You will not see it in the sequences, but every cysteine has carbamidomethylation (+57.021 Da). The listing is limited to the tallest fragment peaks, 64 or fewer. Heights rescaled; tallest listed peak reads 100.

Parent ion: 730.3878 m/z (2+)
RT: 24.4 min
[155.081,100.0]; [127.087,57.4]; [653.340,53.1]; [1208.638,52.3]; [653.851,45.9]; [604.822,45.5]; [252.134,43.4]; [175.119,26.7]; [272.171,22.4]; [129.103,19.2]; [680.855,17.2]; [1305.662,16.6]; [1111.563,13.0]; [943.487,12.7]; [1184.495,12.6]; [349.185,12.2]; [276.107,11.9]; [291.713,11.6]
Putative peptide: GPPPPPTASEPTRR
Conf.: good, 90%
Mods: none | Precursor error: +2.1 ppm | Cleavages seen: 4 of 13 | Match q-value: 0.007 | Source protein: Transcription elongation regulator 1 (TCERG1, O14776) | Position in protein: 1082-1095 | Protein's organism: Homo sapiens | Neutral mass: 1458.761 Da
Identified fragments:
| m/z | ion |
|---|---|
| 127.087 | a2 |
| 155.081 | b2 |
| 175.119 | y1 |
| 252.134 | b3 |
| 349.185 | b4 |
| 604.822 | y11^2+ |
| 1208.638 | y11 |

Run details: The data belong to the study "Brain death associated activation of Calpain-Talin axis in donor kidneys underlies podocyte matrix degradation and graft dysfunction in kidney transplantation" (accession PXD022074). Source organism: Homo sapiens. Sample conditions: run type: fraction series; material: kidney cortex biopsy, pooled; fraction: gel slice 06. Enzyme: trypsin. Mass spectrometer: Q Exactive HF.